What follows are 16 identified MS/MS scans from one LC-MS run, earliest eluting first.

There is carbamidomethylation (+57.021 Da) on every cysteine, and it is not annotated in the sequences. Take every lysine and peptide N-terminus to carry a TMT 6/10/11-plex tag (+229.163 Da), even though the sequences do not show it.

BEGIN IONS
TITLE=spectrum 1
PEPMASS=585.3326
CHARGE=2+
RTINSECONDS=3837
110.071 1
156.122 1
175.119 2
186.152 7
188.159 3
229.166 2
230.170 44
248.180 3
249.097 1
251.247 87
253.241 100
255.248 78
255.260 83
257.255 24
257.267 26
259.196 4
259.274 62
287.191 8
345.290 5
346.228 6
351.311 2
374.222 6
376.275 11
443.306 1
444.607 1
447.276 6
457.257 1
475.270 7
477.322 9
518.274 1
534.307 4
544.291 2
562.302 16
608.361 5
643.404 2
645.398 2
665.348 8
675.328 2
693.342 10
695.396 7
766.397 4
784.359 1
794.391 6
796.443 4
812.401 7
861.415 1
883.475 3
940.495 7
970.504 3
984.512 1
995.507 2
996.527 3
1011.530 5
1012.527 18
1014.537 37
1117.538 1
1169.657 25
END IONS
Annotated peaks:
* 230.170 = whole tag
* 1169.657 = precursor
* 562.302 = b4
* 376.275 = y1
* 693.342 = b5
* 477.322 = y2
* 287.191 = b1
* 665.348 = a5
* 475.270 = b3
* 695.396 = y4
* 374.222 = b2
* 794.391 = b6
* 447.276 = a3
* 346.228 = a2
* 608.361 = y3
* 534.307 = a4
* 766.397 = a6
* 796.443 = y5
* 259.196 = a1
* 883.475 = y6
* 544.291 = b4-H2O
* 675.328 = b5-H2O
* 457.257 = b3-H2O
Suggested sequence: GSTSMTK
Posterior probability: 0.90
Modified residues: only the fixed ones | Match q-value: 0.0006

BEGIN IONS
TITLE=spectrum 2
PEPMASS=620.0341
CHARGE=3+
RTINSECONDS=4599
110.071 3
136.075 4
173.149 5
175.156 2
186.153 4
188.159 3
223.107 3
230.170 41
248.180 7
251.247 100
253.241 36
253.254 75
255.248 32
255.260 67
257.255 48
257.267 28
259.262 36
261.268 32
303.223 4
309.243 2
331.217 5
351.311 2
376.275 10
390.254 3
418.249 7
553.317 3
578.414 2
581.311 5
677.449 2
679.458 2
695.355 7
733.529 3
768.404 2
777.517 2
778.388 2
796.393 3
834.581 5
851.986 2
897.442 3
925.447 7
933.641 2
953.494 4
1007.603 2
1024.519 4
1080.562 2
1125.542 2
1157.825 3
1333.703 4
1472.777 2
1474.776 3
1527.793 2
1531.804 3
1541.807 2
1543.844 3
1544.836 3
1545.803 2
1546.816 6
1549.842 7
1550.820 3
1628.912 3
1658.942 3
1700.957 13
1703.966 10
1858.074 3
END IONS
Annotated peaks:
* 230.170 = whole tag
* 376.275 = y1
* 695.355 = b4
* 925.447 = b6
* 418.249 = b2
* 331.217 = b1
* 834.581 = y3
* 581.311 = b3
* 136.075 = immonium Y
* 303.223 = a1
* 1024.519 = b7
* 1858.074 = precursor
* 796.393 = b5
* 733.529 = y2
* 390.254 = a2
* 553.317 = a3
* 933.641 = y4
* 768.404 = a5
* 778.388 = b5-H2O
Suggested sequence: TSYNTEVTKK
Posterior probability: 0.90
Modified residues: only the fixed ones | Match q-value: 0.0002

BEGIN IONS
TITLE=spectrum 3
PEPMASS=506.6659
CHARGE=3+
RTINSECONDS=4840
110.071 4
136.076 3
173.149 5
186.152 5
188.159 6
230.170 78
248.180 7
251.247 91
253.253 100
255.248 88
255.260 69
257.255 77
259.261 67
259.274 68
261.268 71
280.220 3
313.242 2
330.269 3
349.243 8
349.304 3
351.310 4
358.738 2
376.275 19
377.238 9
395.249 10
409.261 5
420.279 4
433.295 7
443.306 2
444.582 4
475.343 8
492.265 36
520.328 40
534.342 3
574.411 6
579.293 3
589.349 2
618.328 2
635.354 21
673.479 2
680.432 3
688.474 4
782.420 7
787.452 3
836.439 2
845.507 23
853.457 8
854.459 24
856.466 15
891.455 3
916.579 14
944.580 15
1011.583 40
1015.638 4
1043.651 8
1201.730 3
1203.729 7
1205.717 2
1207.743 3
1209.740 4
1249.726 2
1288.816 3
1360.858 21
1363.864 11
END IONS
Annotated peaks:
* 230.170 = whole tag
* 845.507 = b3
* 376.275 = y1
* 944.580 = b4
* 916.579 = a4
* 1043.651 = b5
* 475.343 = y2
* 574.411 = y3
* 688.474 = a2
* 673.479 = y4
* 358.738 = b2++
Suggested sequence: KEEVVVK
Posterior probability: 0.90
Modified residues: only the fixed ones | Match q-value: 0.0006

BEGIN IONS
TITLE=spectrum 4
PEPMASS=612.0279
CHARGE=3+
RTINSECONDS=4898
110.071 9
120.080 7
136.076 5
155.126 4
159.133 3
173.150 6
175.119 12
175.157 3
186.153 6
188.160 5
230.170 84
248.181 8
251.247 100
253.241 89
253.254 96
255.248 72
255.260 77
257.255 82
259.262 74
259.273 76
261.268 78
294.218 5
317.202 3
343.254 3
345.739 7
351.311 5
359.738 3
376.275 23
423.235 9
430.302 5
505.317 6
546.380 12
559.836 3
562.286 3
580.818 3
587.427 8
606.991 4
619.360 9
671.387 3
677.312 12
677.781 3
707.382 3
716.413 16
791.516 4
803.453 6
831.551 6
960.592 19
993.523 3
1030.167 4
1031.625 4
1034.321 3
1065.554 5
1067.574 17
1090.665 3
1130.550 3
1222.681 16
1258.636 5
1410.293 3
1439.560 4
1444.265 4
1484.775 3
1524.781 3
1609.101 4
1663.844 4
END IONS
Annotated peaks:
* 230.170 = whole tag
* 376.275 = y1
* 960.592 = b4
* 716.413 = y4
* 619.360 = y3
* 587.427 = b1
* 505.317 = y2
* 831.551 = b3
* 294.218 = b1++
* 1031.625 = b5
* 559.836 = b6++
* 359.738 = b2++
Suggested sequence: KMIEASPNEK
Posterior probability: 0.90
Modified residues: only the fixed ones | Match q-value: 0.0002

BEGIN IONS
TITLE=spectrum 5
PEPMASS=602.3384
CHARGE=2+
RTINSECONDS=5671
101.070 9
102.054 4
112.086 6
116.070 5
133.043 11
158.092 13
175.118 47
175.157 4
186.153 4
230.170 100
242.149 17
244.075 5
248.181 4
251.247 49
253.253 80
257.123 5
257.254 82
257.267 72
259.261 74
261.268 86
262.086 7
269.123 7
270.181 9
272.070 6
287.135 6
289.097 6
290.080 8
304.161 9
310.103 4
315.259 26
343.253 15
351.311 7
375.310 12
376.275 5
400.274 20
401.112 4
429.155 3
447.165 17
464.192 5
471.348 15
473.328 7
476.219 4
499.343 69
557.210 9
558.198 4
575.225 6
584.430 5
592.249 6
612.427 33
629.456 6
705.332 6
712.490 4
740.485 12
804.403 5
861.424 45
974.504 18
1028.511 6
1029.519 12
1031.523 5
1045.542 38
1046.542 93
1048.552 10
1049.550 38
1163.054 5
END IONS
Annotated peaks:
* 230.170 = whole tag
* 499.343 = b3
* 175.118 = y1
* 861.424 = y7
* 612.427 = b4
* 315.259 = a1
* 400.274 = b2
* 447.165 = y3-NH3
* 471.348 = a3
* 343.253 = b1
* 158.092 = y1-NH3
* 740.485 = b5
* 133.043 = immonium C(cam)
* 304.161 = y2
* 270.181 = internal GVL
* 101.070 = immonium Q
* 112.086 = immonium R-NH3
* 705.332 = y5
* 575.225 = y4-NH3
* 287.135 = y2-NH3
* 592.249 = y4
* 804.403 = y6
* 584.430 = a4
* 464.192 = y3
* 712.490 = a5
* 102.054 = immonium E
Suggested sequence: IGVLQCER
Posterior probability: 0.99
Modified residues: only the fixed ones | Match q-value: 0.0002

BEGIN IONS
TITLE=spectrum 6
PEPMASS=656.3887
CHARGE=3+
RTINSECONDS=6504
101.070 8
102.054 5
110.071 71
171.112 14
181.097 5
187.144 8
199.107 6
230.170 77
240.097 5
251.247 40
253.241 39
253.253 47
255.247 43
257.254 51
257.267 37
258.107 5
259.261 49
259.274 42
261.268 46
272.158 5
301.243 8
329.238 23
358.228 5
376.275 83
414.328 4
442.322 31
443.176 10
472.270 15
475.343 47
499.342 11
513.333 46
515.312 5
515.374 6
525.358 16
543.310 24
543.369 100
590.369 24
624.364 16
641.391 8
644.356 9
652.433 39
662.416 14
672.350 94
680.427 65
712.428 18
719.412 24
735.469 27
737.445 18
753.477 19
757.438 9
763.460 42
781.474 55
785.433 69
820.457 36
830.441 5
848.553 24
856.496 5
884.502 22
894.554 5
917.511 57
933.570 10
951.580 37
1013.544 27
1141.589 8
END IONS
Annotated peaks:
* 543.369 = b3
* 376.275 = y1
* 230.170 = whole tag
* 110.071 = immonium H
* 680.427 = b4
* 917.511 = y6
* 781.474 = b5
* 475.343 = y2
* 763.460 = b5-H2O
* 652.433 = a4
* 951.580 = b7
* 820.457 = y5
* 442.322 = b2
* 590.369 = y3
* 719.412 = y4
* 329.238 = b1
* 753.477 = a5
* 525.358 = b3-H2O
* 662.416 = b4-H2O
* 171.112 = internal LG
* 443.176 = internal PTED
* 933.570 = b7-H2O
* 301.243 = a1
* 199.107 = internal PT
* 515.374 = a3
* 894.554 = b6
* 102.054 = immonium E
* 272.158 = internal TLG
* 181.097 = internal PT-H2O
* 414.328 = a2
Suggested sequence: VITHTLGVPTEDVK
Posterior probability: 0.99
Modified residues: only the fixed ones | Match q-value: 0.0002
Likely also present: QNAELVEQLAQHK [z=3] - b2 472.270, y2 513.333, b3 543.310, y3 641.391, b4 672.350, y4 712.428, b5 785.433, b6 884.502, b7 1013.544

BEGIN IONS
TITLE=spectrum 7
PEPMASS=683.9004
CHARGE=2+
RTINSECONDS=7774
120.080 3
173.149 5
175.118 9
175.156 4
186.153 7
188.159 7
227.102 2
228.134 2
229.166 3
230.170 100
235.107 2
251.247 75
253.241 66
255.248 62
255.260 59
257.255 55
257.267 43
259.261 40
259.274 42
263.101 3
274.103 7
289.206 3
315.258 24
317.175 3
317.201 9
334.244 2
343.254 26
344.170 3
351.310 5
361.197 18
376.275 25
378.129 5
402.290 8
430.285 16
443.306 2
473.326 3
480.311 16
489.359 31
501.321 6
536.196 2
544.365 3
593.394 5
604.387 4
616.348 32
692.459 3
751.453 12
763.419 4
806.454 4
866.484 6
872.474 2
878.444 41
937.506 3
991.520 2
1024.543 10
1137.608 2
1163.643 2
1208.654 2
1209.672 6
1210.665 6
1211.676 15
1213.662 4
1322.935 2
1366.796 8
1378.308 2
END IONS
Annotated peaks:
* 230.170 = whole tag
* 878.444 = b6
* 616.348 = b4
* 489.359 = y2
* 343.254 = b1
* 376.275 = y1
* 315.258 = a1
* 430.285 = b2
* 751.453 = y4
* 1024.543 = y7
* 1366.796 = precursor
* 402.290 = a2
* 274.103 = internal SAD
* 866.484 = y5
* 501.321 = b3
* 378.129 = internal DFD
* 763.419 = b5
* 604.387 = y3
* 473.326 = a3
* 120.080 = immonium F
* 991.520 = b7
Suggested sequence: LSADFDIK
Posterior probability: 0.99
Modified residues: only the fixed ones | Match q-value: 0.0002

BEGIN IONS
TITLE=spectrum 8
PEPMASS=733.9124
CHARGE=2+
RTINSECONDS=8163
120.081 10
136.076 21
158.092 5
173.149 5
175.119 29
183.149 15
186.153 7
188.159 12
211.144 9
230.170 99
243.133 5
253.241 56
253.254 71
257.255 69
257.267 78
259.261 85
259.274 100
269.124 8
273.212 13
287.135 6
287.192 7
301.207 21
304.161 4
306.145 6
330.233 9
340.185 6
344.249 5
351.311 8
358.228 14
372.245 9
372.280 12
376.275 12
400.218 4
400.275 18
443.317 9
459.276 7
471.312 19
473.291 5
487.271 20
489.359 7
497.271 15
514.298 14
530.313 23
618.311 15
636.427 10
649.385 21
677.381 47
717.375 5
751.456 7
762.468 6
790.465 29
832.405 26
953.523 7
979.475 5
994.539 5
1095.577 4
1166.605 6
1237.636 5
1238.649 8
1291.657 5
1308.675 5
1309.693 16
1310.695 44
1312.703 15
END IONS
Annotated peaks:
* 230.170 = whole tag
* 677.381 = b5
* 790.465 = b6
* 175.119 = y1
* 530.313 = b4
* 649.385 = a5
* 301.207 = b1
* 136.076 = immonium Y
* 497.271 = y4-NH3
* 514.298 = y4
* 273.212 = a1
* 120.081 = immonium F
* 372.245 = b2
* 953.523 = b7
* 340.185 = internal PLE
* 762.468 = a6
* 306.145 = internal TGF
* 287.135 = y2-NH3
* 344.249 = a2
* 473.291 = b3
* 158.092 = y1-NH3
* 994.539 = y8
* 1095.577 = y9
* 304.161 = y2
* 400.218 = y3-NH3
Suggested sequence: AATGFLYPLER
Posterior probability: 0.99
Modified residues: only the fixed ones | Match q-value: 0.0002
Likely also present: QEMVDFLK [z=2] - y1 376.275, b2 487.271, y2 489.359, b3 618.311, y3 636.427, b4 717.375, y4 751.456, b5 832.405, b6 979.475

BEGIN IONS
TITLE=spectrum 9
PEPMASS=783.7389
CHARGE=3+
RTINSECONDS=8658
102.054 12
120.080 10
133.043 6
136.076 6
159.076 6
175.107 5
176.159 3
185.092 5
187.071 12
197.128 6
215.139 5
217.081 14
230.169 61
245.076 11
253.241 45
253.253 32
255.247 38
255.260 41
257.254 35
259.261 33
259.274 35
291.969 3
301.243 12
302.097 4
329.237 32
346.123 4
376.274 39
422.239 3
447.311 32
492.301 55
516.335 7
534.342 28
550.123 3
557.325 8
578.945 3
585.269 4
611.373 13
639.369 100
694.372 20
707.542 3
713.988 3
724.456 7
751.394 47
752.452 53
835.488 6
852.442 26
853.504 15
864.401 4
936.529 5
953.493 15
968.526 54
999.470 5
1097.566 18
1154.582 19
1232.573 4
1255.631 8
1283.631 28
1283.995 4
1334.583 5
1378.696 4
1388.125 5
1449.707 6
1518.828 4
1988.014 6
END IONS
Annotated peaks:
* 639.369 = b3
* 230.169 = whole tag
* 492.301 = b2
* 968.526 = b6
* 752.452 = b4
* 751.394 = y5
* 376.274 = y1
* 329.237 = b1
* 447.311 = y2
* 1283.631 = b9
* 534.342 = y3
* 852.442 = y6
* 694.372 = y4
* 1154.582 = b8
* 1097.566 = b7
* 953.493 = y7
* 853.504 = b5
* 217.081 = internal TD
* 611.373 = a3
* 102.054 = immonium E
* 301.243 = a1
* 187.071 = internal EG
* 245.076 = internal DE
* 120.080 = immonium F
* 1255.631 = a9
* 516.335 = y3-H2O
* 724.456 = a4
* 197.128 = internal IT-H2O
* 159.076 = internal TG
* 136.076 = immonium Y
* 133.043 = immonium C(cam)
* 835.488 = b5-H2O
* 215.139 = internal IT
* 1378.696 = b10-H2O
* 302.097 = internal DEG
* 346.123 = internal TDE
Suggested sequence: VYFITDEGELTTGCSAK
Posterior probability: 0.99
Modified residues: only the fixed ones | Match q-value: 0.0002

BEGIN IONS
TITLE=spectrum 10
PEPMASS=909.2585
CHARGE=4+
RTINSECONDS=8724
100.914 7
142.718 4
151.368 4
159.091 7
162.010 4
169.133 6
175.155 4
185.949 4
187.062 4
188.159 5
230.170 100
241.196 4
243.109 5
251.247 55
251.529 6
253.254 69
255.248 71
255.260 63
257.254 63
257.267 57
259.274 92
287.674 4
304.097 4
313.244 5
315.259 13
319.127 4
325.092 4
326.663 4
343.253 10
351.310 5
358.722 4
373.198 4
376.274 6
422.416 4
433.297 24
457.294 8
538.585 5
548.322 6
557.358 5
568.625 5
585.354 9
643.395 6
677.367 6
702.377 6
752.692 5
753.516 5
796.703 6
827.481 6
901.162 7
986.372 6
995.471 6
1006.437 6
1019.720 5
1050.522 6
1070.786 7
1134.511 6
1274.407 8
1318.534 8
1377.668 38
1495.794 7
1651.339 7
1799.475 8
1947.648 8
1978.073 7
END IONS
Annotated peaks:
* 230.170 = whole tag
* 1377.668 = y10
* 433.297 = y2
* 315.259 = a1
* 343.253 = b1
* 585.354 = b3
* 457.294 = b2
* 376.274 = y1
* 1050.522 = y7
* 548.322 = y3
* 677.367 = y4
* 827.481 = b5
* 557.358 = a3
Suggested sequence: LNQLEEKYPVINKPTEELMEDGK
Posterior probability: 0.90
Modified residues: only the fixed ones | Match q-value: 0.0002

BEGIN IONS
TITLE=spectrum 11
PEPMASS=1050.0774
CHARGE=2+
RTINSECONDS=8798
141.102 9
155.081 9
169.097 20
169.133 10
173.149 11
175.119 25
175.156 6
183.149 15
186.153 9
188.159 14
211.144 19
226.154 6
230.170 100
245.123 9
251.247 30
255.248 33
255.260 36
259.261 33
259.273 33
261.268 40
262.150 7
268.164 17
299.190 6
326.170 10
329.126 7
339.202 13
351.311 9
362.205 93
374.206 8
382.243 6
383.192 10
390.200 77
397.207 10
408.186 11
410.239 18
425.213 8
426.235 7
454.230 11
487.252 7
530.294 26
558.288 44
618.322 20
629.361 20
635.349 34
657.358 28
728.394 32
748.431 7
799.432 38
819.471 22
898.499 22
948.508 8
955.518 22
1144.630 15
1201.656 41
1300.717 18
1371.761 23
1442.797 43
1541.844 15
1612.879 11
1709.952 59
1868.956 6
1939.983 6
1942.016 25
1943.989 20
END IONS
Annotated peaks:
* 230.170 = whole tag
* 362.205 = a1
* 390.200 = b1
* 1709.952 = y17
* 558.288 = b3
* 1442.797 = y14
* 1201.656 = y11
* 799.432 = b6
* 635.349 = y5
* 728.394 = b5
* 657.358 = b4
* 530.294 = a3
* 175.119 = y1
* 1371.761 = y13
* 819.471 = y7
* 898.499 = b7
* 955.518 = b8
* 618.322 = y5-NH3
* 629.361 = a4
* 169.097 = internal PA
* 211.144 = internal LP
* 1300.717 = y12
* 410.239 = internal PAVAA
* 268.164 = internal PAV
* 1144.630 = y10
* 183.149 = internal LP-CO
* 339.202 = internal PAVA
* 408.186 = y3-NH3
* 326.170 = internal PVE
* 383.192 = internal GPVE
* 397.207 = internal PVEA
* 141.102 = internal PA-CO
* 245.123 = y2-NH3
* 155.081 = internal GP
* 948.508 = y8
* 374.206 = internal PIY
* 425.213 = y3
* 487.252 = b2
* 262.150 = y2
* 748.431 = y6
Suggested sequence: CPAVAAVGPVEALPIYSR
Posterior probability: 0.99
Modified residues: only the fixed ones | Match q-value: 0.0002

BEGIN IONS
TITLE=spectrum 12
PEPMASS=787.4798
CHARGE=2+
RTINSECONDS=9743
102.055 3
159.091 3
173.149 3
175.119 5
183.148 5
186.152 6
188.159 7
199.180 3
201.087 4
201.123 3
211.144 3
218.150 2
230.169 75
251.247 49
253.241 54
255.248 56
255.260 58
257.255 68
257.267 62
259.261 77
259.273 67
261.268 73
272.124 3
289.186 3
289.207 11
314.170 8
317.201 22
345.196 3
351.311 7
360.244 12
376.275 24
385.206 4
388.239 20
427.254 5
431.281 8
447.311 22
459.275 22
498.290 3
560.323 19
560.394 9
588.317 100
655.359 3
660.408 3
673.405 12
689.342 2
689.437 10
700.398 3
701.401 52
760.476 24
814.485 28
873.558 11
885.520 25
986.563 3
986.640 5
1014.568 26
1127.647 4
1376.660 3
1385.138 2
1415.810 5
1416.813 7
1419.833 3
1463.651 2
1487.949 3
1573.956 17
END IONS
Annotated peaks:
* 588.317 = b4
* 230.169 = whole tag
* 701.401 = b5
* 814.485 = b6
* 1014.568 = b8
* 885.520 = b7
* 760.476 = y5
* 376.275 = y1
* 447.311 = y2
* 459.275 = b3
* 317.201 = b1
* 388.239 = b2
* 560.323 = a4
* 1573.956 = precursor
* 360.244 = a2
* 673.405 = a5
* 289.207 = a1
* 873.558 = y6
* 689.437 = y4
* 560.394 = y3
* 431.281 = a3
* 314.170 = internal AEI
* 427.254 = internal AEII
* 986.640 = y7
* 1127.647 = b9
* 385.206 = internal AAEI
* 272.124 = internal AAE
* 986.563 = a8
* 102.055 = immonium E
Suggested sequence: SAAEIIAELAK
Posterior probability: 0.99
Modified residues: only the fixed ones | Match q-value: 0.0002

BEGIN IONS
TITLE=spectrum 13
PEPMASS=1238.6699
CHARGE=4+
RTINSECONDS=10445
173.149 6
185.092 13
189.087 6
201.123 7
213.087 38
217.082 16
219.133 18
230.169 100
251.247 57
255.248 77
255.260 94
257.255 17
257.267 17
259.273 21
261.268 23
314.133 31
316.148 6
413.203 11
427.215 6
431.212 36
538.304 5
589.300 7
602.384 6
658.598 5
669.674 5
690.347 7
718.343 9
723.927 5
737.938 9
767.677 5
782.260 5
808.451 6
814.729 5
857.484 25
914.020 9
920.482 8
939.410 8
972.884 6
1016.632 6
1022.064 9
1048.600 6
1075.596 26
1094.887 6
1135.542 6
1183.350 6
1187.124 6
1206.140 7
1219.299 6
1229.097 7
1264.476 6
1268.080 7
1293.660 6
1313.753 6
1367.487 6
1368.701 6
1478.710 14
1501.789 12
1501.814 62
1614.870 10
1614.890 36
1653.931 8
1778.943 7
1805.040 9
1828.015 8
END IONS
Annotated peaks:
* 230.169 = whole tag
* 1501.814 = b9
* 431.212 = y4
* 1614.890 = b10
* 314.133 = internal PDT
* 1075.596 = b5
* 857.484 = b11++
* 219.133 = y2
* 413.203 = y4-H2O
* 718.343 = b4
* 914.020 = b12++
* 1022.064 = b14++
* 690.347 = a4
* 201.123 = y2-H2O
* 589.300 = b3
* 602.384 = internal KPF
* 1187.124 = b17++
* 316.148 = y3-H2O
* 427.215 = internal PLTD
* 538.304 = b5++
Suggested sequence: TEEEKPLTDIVITDCGLITKPFKPYEETAEGVPDTV
Posterior probability: 0.90
Modified residues: only the fixed ones | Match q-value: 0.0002

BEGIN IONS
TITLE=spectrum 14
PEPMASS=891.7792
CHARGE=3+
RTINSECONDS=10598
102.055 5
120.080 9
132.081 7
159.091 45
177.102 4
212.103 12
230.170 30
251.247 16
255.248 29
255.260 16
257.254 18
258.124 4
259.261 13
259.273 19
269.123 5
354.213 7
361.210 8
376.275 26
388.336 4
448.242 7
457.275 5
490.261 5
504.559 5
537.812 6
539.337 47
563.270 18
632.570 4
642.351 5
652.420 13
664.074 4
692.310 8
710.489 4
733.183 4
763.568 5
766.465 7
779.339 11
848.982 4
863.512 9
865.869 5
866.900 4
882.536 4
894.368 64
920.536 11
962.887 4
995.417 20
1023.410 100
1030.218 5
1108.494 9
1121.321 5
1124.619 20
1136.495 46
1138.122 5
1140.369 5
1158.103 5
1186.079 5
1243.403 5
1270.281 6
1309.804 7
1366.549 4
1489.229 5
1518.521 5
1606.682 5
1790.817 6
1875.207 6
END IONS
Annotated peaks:
* 1023.410 = b7
* 894.368 = b6
* 539.337 = y2
* 1136.495 = b8
* 159.091 = immonium W
* 230.170 = whole tag
* 376.275 = y1
* 1124.619 = y8
* 995.417 = a7
* 563.270 = b3
* 652.420 = y3
* 212.103 = internal PN
* 920.536 = y6
* 779.339 = b5
* 120.080 = immonium F
* 1108.494 = a8
* 863.512 = y5
* 361.210 = b1
* 692.310 = b4
* 448.242 = b2
* 766.465 = y4
* 269.123 = internal GPN
* 102.055 = immonium E
* 258.124 = internal WA
Suggested sequence: MSDESDEIWAGVGFGPNIYK
Posterior probability: 0.99
Modified residues: only the fixed ones | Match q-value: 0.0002

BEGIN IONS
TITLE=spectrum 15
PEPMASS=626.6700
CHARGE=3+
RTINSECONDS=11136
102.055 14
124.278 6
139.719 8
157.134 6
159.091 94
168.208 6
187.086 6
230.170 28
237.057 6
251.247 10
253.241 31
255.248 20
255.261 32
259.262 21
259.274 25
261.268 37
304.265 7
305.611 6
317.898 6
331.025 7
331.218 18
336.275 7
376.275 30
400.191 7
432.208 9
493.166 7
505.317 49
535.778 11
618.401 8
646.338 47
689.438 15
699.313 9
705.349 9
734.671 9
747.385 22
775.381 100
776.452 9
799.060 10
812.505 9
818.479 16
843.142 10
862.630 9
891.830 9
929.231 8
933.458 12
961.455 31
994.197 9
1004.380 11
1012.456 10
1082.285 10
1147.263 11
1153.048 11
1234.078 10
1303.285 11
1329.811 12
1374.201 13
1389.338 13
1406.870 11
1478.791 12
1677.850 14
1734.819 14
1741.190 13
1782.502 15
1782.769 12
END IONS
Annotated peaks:
* 775.381 = b4
* 159.091 = immonium W
* 505.317 = y2
* 646.338 = b3
* 961.455 = b5
* 376.275 = y1
* 230.170 = whole tag
* 747.385 = a4
* 331.218 = b1
* 818.479 = y5
* 689.438 = y4
* 102.055 = immonium E
* 933.458 = a5
* 618.401 = y3
Suggested sequence: TWEEWVEAIEK
Posterior probability: 0.99
Modified residues: only the fixed ones | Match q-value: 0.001

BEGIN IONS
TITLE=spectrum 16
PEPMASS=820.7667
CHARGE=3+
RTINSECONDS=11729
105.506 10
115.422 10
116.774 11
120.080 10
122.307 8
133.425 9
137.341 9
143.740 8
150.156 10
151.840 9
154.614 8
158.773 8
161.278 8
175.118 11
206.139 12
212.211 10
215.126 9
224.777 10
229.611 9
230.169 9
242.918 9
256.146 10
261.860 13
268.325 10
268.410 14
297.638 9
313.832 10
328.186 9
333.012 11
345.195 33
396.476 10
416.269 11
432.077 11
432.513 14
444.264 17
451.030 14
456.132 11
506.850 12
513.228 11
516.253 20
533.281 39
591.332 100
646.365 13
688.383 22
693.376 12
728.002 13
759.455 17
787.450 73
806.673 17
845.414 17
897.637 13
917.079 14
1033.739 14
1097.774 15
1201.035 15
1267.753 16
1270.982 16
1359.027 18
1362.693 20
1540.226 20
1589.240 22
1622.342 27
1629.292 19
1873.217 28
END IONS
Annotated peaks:
* 591.332 = b3
* 787.450 = b5
* 533.281 = y4
* 345.195 = b1
* 688.383 = b4
* 516.253 = y4-NH3
* 444.264 = b2
* 759.455 = a5
* 646.365 = y5
* 416.269 = a2
* 175.118 = y1
* 120.080 = immonium F
* 328.186 = internal VLD
* 230.169 = whole tag
Suggested sequence: DVFPVITVLDQNDEIPNFR
Posterior probability: 0.90
Modified residues: only the fixed ones | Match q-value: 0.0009

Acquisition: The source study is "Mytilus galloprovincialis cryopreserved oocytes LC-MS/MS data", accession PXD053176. The sample was sourced from Mytilus galloprovincialis. Digestion enzyme: trypsin. MS/MS acquired on LTQ Orbitrap Elite.